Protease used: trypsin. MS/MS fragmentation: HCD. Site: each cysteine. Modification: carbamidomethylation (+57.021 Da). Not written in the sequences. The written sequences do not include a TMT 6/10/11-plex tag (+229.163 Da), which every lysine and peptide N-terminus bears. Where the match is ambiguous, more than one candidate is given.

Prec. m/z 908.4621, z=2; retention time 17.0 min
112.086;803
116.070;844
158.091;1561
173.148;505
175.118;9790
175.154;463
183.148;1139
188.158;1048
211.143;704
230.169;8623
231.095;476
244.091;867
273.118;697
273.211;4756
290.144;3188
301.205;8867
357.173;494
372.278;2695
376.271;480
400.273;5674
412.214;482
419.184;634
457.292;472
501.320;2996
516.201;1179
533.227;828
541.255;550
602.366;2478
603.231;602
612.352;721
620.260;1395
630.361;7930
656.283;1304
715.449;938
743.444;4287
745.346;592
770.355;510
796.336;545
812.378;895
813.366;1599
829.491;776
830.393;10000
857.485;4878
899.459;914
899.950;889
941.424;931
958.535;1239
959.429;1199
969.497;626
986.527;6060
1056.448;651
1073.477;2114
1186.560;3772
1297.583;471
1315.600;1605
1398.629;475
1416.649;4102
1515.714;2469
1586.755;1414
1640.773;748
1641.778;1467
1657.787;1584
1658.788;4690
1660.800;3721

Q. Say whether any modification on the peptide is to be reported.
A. No, none to report.

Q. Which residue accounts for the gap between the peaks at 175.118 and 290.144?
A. The spacing of 115.026 matches aspartate (D), whose residue mass is 115.027.

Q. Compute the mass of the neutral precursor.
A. Subtract 1.00728 from the m/z and multiply the result by 2: 1814.910 Da.

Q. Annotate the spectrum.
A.
112.086	Imm-R-NH3
158.091	y1-NH3
175.118	y1
183.148	internal-PL-CO
211.143	internal-PL
230.169	cleaved tag
231.095	internal-TE
244.091	internal-NE
273.118	y2-NH3
273.211	a1
290.144	y2
301.205	b1
357.173	internal-ELN
372.278	a2
400.273	b2
412.214	internal-PLSN
419.184	y3
501.320	b3
516.201	y4-NH3
533.227	y4
541.255	internal-PLSNE
602.366	a4
603.231	y5-NH3
612.352	b4-H2O
620.260	y5
630.361	b4
656.283	internal-PLSNED
715.449	a5
743.444	b5
812.378	y7-H2O
813.366	y7-NH3
829.491	a6
830.393	y7
857.485	b6
899.459	precursor-H2O(2+)
899.950	precursor-NH3(2+)
941.424	y8-H2O
958.535	a7
959.429	y8
969.497	b7-NH3
986.527	b7
1056.448	y9-NH3
1073.477	y9
1186.560	y10
1297.583	y11-H2O
1315.600	y11
1398.629	y12-H2O
1416.649	y12
1515.714	y13

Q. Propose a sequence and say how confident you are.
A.
1. AVTELNEPLSNEDR - 99%

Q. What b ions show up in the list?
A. b1, b2, b3, b4, b5, b6 and b7.